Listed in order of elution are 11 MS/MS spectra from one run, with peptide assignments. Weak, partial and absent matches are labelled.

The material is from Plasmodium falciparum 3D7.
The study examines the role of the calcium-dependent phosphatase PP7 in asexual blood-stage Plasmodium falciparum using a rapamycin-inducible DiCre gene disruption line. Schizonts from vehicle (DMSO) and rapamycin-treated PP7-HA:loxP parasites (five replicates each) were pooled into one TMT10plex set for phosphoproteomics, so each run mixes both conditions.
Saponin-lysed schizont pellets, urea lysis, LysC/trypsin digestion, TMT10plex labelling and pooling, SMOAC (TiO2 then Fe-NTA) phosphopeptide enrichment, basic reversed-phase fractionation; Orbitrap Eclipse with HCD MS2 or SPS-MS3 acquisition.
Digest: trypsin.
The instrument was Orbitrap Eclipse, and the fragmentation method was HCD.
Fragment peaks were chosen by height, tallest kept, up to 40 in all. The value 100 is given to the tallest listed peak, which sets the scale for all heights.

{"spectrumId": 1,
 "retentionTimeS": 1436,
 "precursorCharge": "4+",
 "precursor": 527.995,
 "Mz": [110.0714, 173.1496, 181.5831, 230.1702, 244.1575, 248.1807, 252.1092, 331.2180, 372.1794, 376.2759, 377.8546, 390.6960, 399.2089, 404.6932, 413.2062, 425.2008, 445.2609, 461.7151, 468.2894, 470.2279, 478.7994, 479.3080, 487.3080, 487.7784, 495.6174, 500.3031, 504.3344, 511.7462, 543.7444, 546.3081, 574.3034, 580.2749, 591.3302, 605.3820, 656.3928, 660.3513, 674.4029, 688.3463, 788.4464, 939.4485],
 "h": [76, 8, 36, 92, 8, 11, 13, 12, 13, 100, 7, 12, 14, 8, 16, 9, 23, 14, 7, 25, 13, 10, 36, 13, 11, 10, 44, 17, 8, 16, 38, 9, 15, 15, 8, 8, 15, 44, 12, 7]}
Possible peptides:
#1 [TMT6plex]-TNENHNM[Oxidation]HNS[Phospho]TQK[TMT6plex]	95%
Share of listed intensity explained: 74%
Protein's organism: Plasmodium falciparum
Observed mass: 2107.951 Da
Stretches of unproven order: H8-S10
Marked peaks:
376.2759,y1
504.3344,y2
605.3820,y3
331.2180,b1
445.2609,b2
574.3034,b3
688.3463,b4
413.2062,b5++
939.4485,b6
470.2279,b6++
543.7444,b7++
487.3080,y2-NH3
244.1575,y2-NH3++
674.4029,y4-H3PO4
788.4464,y5-H3PO4
404.6932,b5-NH3++
461.7151,b6-NH3++
546.3081,a3
660.3513,a4
252.1092,internal-NH
110.0714,imm(H)
230.1702,cleaved tag

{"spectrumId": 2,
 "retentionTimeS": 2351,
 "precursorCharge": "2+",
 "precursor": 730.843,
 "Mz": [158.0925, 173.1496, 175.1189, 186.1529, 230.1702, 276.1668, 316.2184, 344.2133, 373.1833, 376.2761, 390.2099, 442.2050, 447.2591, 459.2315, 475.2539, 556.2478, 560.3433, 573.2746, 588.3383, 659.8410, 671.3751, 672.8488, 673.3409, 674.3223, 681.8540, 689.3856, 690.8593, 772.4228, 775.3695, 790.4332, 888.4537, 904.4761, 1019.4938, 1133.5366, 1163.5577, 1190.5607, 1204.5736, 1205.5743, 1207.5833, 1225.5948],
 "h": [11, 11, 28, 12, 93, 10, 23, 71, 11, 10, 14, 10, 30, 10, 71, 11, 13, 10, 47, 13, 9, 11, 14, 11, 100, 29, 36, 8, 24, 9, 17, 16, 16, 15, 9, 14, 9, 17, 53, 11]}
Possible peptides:
#1 [TMT6plex]-NMITTNS[Phospho]NTR	99%
Share of listed intensity explained: 73%
Protein's organism: Plasmodium falciparum
Observed mass: 1459.671 Da
Stretches of unproven order: none
Marked peaks:
175.1189,y1
276.1668,y2
390.2099,y3
344.2133,b1
475.2539,b2
588.3383,b3
689.3856,b4
790.4332,b5
904.4761,b6
158.0925,y1-NH3
373.1833,y3-NH3
459.2315,y4-H3PO4
573.2746,y5-H3PO4
674.3223,y6-H3PO4
775.3695,y7-H3PO4
888.4537,y8-H3PO4
1019.4938,y9-H3PO4
671.3751,b4-H2O
772.4228,b5-H2O
316.2184,a1
447.2591,a2
560.3433,a3
681.8540,parent-H3PO4++
230.1702,cleaved tag

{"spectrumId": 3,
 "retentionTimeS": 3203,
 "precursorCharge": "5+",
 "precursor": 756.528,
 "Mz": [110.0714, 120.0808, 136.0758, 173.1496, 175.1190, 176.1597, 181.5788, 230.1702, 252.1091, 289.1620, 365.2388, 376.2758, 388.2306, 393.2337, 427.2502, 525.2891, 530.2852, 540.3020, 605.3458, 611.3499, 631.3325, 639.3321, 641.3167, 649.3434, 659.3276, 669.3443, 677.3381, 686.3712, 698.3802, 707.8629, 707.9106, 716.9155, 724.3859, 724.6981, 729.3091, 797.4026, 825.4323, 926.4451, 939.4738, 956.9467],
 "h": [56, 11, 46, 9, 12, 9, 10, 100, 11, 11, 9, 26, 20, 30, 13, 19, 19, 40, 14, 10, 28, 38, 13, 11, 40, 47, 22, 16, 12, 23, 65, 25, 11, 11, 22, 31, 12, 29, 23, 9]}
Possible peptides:
#1 [TMT6plex]-YFEQEYGS[Phospho]DQHDQRNNSM[Oxidation]DAVNSVNHVNR	45%
#2 [TMT6plex]-YFEQEYGSDQHDQRNNS[Phospho]M[Oxidation]DAVNSVNHVNR	40%
#3 [TMT6plex]-YFEQEY[Phospho]GSDQHDQRNNSM[Oxidation]DAVNSVNHVNR	5%
Localization is not certain.
Protein's organism: Plasmodium falciparum
Observed mass: 3777.604 Da
Marked peaks under the best match:
175.1190,y1
289.1620,y2
388.2306,y3
525.2891,y4
639.3321,y5
825.4323,y7
939.4738,y8
393.2337,b1
540.3020,b2
669.3443,b3
797.4026,b4
926.4451,b5
365.2388,a1
252.1091,internal-NH
110.0714,imm(H)
120.0808,imm(F)
136.0758,imm(Y)
230.1702,cleaved tag

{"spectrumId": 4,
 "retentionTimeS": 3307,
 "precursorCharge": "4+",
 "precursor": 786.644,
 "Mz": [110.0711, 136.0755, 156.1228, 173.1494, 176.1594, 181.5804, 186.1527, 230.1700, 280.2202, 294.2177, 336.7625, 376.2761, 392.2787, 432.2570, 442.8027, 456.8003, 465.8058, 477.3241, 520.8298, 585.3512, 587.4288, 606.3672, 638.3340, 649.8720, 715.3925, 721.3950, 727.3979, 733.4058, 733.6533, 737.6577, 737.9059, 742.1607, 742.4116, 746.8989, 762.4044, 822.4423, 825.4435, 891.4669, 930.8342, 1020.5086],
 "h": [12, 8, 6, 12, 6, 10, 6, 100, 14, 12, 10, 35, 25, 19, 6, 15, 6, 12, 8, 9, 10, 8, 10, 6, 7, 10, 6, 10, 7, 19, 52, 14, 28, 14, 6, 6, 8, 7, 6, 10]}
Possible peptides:
#1 [TMT6plex]-K[TMT6plex]LT[Phospho]EQEENGTK[TMT6plex]ES[Phospho]SEETK[TMT6plex]	90%
#2 [TMT6plex]-K[TMT6plex]LT[Phospho]EQEENGTK[TMT6plex]ESS[Phospho]EETK[TMT6plex]	5%
Localization is not certain.
Share of listed intensity explained: 47%
Observed mass: 3142.547 Da
Stretches of unproven order: L2-S13, S14-E15
Marked peaks under the best match:
376.2761,y1
477.3241,y2
606.3672,y3
822.4423,y5
587.4288,b1
294.2177,b1++
891.4669,y6-H3PO4
1020.5086,y7-H3PO4
825.4435,y11-H3PO4++
392.2787,b3-H3PO4++
456.8003,b4-H3PO4++
520.8298,b5-H3PO4++
585.3512,b6-H3PO4++
649.8720,b7-H3PO4++
230.1700,cleaved tag

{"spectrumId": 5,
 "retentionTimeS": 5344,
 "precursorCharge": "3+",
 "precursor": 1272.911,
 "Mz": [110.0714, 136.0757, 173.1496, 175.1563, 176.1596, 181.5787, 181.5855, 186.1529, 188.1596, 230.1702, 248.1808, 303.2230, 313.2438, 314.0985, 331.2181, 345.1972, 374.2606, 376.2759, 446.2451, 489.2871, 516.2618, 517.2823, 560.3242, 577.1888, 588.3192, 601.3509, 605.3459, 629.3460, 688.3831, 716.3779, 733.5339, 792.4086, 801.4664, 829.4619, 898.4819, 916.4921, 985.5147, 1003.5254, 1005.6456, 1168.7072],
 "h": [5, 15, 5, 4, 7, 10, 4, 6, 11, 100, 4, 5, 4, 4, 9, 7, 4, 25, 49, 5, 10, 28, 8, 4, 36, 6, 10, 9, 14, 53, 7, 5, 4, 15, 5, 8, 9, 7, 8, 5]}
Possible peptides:
#1 [TMT6plex]-TDAAQISSVES[Phospho]TSEDMNYS[Phospho]NEYGSQK[TMT6plex]K[TMT6plex]	10%
#2 [TMT6plex]-TDAAQISSVES[Phospho]TS[Phospho]EDMNYSNEYGSQK[TMT6plex]K[TMT6plex]	10%
#3 [TMT6plex]-TDAAQISSVESTS[Phospho]EDMNYS[Phospho]NEYGSQK[TMT6plex]K[TMT6plex]	10%
#4 [TMT6plex]-TDAAQISSVES[Phospho]TSEDMNY[Phospho]SNEYGSQK[TMT6plex]K[TMT6plex]	10%
Localization is not certain.
Observed mass: 3815.711 Da
Marked peaks under the best match:
376.2759,y1
733.5339,y2
1005.6456,y5
1168.7072,y6
331.2181,b1
446.2451,b2
517.2823,b3
588.3192,b4
716.3779,b5
829.4619,b6
916.4921,b7
1003.5254,b8
898.4819,b7-H2O
985.5147,b8-H2O
303.2230,a1
489.2871,a3
560.3242,a4
688.3831,a5
801.4664,a6
136.0757,imm(Y)
230.1702,cleaved tag

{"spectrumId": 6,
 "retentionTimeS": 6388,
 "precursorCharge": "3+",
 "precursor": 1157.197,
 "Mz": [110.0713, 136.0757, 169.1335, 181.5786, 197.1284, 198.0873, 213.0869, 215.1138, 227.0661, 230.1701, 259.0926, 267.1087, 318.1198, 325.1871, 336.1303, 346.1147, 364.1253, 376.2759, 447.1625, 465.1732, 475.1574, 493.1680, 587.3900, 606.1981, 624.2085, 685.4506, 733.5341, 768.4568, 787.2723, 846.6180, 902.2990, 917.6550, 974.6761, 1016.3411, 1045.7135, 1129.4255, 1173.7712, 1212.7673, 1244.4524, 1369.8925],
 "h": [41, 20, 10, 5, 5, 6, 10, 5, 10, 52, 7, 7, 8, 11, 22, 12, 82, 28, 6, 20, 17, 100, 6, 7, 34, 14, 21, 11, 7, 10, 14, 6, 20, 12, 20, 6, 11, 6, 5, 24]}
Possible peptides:
#1 [Acetyl]-S[Phospho]DHEMYDNIDAGAS[Phospho]QTYPVQAGAIK[TMT6plex]K[TMT6plex]	45%
#2 [Acetyl]-S[Phospho]DHEMYDNIDAGASQT[Phospho]YPVQAGAIK[TMT6plex]K[TMT6plex]	25%
#3 [Acetyl]-S[Phospho]DHEMYDNIDAGASQTY[Phospho]PVQAGAIK[TMT6plex]K[TMT6plex]	25%
Localization is not certain.
Protein's organism: Plasmodium falciparum
Observed mass: 3468.569 Da
Marked peaks under the best match:
376.2759,y1
733.5341,y2
846.6180,y3
917.6550,y4
974.6761,y5
1045.7135,y6
1173.7712,y7
587.3900,y7++
1369.8925,y9
685.4506,y9++
227.0661,b2-H3PO4
364.1253,b3-H3PO4
493.1680,b4-H3PO4
624.2085,b5-H3PO4
787.2723,b6-H3PO4
902.2990,b7-H3PO4
1016.3411,b8-H3PO4
1129.4255,b9-H3PO4
1244.4524,b10-H3PO4
169.1335,internal-PV-CO
197.1284,internal-PV
267.1087,internal-HE
325.1871,internal-PVQ
110.0713,imm(H)
136.0757,imm(Y)
230.1701,cleaved tag

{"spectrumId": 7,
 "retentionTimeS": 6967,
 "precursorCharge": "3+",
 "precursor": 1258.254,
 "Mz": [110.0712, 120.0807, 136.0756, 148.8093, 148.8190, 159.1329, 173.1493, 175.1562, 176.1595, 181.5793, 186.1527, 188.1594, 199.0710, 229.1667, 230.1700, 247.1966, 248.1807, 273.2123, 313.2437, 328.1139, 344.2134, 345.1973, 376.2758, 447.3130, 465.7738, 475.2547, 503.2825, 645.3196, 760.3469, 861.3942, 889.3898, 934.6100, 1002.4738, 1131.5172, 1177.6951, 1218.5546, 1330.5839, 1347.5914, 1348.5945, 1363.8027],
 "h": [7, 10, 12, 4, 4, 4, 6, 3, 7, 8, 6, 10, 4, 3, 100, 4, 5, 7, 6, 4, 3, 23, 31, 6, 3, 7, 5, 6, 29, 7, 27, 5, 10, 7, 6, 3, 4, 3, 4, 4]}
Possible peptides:
#1 [TMT6plex]-DWNDEIESEFYS[Phospho]EENNVSVNENSK[TMT6plex]K[TMT6plex]	55%
#2 [TMT6plex]-DWNDEIESEFY[Phospho]SEENNVSVNENSK[TMT6plex]K[TMT6plex]	40%
Localization is not certain.
Protein's organism: Plasmodium falciparum
Observed mass: 3771.740 Da
Marked peaks under the best match:
376.2758,y1
934.6100,y4
1177.6951,y6
1363.8027,y8
345.1973,b1
645.3196,b3
760.3469,b4
889.3898,b5
1002.4738,b6
1131.5172,b7
1218.5546,b8
1347.5914,b9
503.2825,a2
861.3942,a5
120.0807,imm(F)
136.0756,imm(Y)
230.1700,cleaved tag
1348.5945,b9 isotope

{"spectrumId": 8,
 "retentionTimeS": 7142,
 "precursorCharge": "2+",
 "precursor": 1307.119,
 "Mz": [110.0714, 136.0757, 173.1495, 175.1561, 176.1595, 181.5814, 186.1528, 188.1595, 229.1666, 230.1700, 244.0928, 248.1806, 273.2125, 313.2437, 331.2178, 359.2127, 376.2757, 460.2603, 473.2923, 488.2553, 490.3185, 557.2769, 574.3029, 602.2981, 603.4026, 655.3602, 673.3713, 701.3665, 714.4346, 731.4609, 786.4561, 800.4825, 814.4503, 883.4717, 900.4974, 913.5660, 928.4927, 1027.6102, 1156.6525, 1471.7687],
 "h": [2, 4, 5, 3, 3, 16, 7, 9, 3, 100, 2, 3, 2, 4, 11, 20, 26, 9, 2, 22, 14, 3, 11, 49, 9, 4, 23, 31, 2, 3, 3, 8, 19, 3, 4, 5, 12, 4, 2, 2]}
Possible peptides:
#1 [TMT6plex]-EENVLNTS[Phospho]YENIS[Phospho]QLNK[TMT6plex]	50%
#2 [TMT6plex]-EENVLNT[Phospho]SYENIS[Phospho]QLNK[TMT6plex]	40%
#3 [TMT6plex]-EENVLNTSY[Phospho]ENIS[Phospho]QLNK[TMT6plex]	10%
Localization is not certain.
Protein's organism: Plasmodium falciparum
Observed mass: 2612.223 Da
Marked peaks under the best match:
376.2757,y1
490.3185,y2
603.4026,y3
731.4609,y4
359.2127,b1
488.2553,b2
602.2981,b3
701.3665,b4
814.4503,b5
928.4927,b6
473.2923,y2-NH3
714.4346,y4-NH3
800.4825,y5-H3PO4
913.5660,y6-H3PO4
1027.6102,y7-H3PO4
1156.6525,y8-H3PO4
331.2178,a1
460.2603,a2
574.3029,a3
673.3713,a4
786.4561,a5
900.4974,a6
244.0928,internal-EN
136.0757,imm(Y)
230.1700,cleaved tag

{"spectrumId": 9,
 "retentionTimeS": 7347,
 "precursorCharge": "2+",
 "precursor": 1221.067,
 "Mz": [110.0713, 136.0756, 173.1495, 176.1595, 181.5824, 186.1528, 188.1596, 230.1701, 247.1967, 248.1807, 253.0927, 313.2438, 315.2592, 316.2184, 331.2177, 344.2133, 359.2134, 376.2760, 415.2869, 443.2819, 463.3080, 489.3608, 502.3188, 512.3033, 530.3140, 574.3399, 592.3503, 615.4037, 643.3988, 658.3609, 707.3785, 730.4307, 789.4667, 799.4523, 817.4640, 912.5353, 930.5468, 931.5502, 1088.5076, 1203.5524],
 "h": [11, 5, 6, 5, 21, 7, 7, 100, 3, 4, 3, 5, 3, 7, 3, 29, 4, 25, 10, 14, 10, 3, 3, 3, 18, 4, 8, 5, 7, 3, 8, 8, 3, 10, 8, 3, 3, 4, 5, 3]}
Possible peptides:
#1 [TMT6plex]-NVSLSSIINS[Phospho]S[Phospho]QDDESK[TMT6plex]	95%
Share of listed intensity explained: 73%
Protein's organism: Plasmodium falciparum
Observed mass: 2440.119 Da
Stretches of unproven order: I8-D13
Marked peaks:
376.2760,y1
463.3080,y2
592.3503,y3
707.3785,y4
344.2133,b1
443.2819,b2
530.3140,b3
643.3988,b4
730.4307,b5
817.4640,b6
930.5468,b7
574.3399,y3-H2O
512.3033,b3-H2O
799.4523,b6-H2O
912.5353,b7-H2O
316.2184,a1
415.2869,a2
502.3188,a3
615.4037,a4
789.4667,a6
230.1701,cleaved tag

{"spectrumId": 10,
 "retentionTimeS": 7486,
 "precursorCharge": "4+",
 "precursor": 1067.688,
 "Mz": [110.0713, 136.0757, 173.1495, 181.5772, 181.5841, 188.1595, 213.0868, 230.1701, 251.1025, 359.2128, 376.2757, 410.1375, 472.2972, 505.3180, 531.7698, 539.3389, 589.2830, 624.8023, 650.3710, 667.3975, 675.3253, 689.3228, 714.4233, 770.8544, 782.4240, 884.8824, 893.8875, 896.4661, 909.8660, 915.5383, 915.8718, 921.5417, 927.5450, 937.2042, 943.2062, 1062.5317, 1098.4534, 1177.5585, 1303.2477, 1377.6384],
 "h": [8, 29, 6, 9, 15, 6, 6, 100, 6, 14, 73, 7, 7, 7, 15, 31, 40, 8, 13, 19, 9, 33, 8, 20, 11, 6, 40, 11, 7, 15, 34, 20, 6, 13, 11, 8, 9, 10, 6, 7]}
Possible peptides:
#1 [TMT6plex]-RGHYFGDDAEYMDYMDNES[Phospho]IDYNNM[Oxidation]NDQYK[TMT6plex]	60%
#2 [TMT6plex]-RGHYFGDDAEYMDYMDNESIDY[Phospho]NNM[Oxidation]NDQYK[TMT6plex]	20%
Localization is not certain.
Protein's organism: Plasmodium falciparum
Observed mass: 4266.723 Da
Marked peaks under the best match:
376.2757,y1
539.3389,y2
667.3975,y3
782.4240,y4
896.4661,y5
1062.5317,b7
531.7698,b7++
1177.5585,b8
589.2830,b8++
624.8023,b9++
1377.6384,b10
689.3228,b10++
770.8544,b11++
893.8875,b13++
1098.4534,b16++
650.3710,y3-NH3
884.8824,b13-H2O++
410.1375,internal-YMD
110.0713,imm(H)
136.0757,imm(Y)
230.1701,cleaved tag

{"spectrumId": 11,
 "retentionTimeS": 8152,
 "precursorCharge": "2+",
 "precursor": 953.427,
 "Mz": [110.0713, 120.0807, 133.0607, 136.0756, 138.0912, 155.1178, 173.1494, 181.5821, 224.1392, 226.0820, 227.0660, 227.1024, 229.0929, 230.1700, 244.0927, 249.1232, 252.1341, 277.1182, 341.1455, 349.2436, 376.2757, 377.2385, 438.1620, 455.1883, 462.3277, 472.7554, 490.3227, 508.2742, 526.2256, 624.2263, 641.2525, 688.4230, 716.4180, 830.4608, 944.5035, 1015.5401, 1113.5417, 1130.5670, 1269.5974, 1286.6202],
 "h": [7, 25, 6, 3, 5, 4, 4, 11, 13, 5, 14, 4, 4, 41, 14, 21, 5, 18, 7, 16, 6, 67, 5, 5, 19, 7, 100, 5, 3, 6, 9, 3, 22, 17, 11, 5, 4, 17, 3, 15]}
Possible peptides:
#1 [TMT6plex]-FIPENNADSS[Phospho]IFEN	65%
#2 [TMT6plex]-FIPENNADS[Phospho]SIFEN	30%
Localization is not certain.
Protein's organism: Plasmodium falciparum
Observed mass: 1904.839 Da
Marked peaks under the best match:
133.0607,y1
377.2385,b1
490.3227,b2
716.4180,b4
830.4608,b5
944.5035,b6
1015.5401,b7
1130.5670,b8
244.0927,y2-H2O
1113.5417,b8-NH3
1286.6202,b10-H3PO4
349.2436,a1
462.3277,a2
688.4230,a4
227.1024,internal-PE
229.0929,internal-NN
249.1232,internal-FE-CO
277.1182,internal-FE
341.1455,internal-PEN
455.1883,internal-PENN
526.2256,internal-PENNA
641.2525,internal-PENNAD
120.0807,imm(F)
230.1700,cleaved tag